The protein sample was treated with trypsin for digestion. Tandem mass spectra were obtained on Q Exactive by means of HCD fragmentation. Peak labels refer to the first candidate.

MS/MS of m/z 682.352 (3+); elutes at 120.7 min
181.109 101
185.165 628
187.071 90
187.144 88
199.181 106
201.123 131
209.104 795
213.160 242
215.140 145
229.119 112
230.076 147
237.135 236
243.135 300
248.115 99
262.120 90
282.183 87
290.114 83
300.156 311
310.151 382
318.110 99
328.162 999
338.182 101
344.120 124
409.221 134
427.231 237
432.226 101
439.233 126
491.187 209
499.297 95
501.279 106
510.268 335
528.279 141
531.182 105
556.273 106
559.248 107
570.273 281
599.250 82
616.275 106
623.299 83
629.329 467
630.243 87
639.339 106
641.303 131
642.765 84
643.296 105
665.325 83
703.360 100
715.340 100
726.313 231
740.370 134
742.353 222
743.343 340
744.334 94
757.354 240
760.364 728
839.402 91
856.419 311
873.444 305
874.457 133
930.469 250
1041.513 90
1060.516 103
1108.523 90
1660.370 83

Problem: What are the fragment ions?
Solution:
328.16 y3
209.10 int HA
760.36 b7
185.17 a2
629.33 y6
310.15 y3-H2O
743.34 b7-NH3
510.27 y5-H2O
300.16 int IEG
856.42 b8-NH3
873.44 b8
243.14 int IE
930.47 y9
213.16 b2
427.23 y4
237.14 int VH
742.35 b7-H2O
491.19 int NDNF
230.08 int ND
215.14 int IE-CO
528.28 y5
409.22 y4-H2O
201.12 int TV
439.23 int TTVH
344.12 int NDN
556.27 b5
181.11 int HA-CO
432.23 int NFGI
338.18 int TVH
187.07 int EG
262.12 int NF
1041.51 y10-H2O

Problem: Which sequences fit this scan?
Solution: VINDNFGIIEGLMTTVHAT - 0.99

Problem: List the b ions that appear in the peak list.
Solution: b2, b5, b7 and b8.

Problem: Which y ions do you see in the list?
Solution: y3, y4, y5, y6 and y9.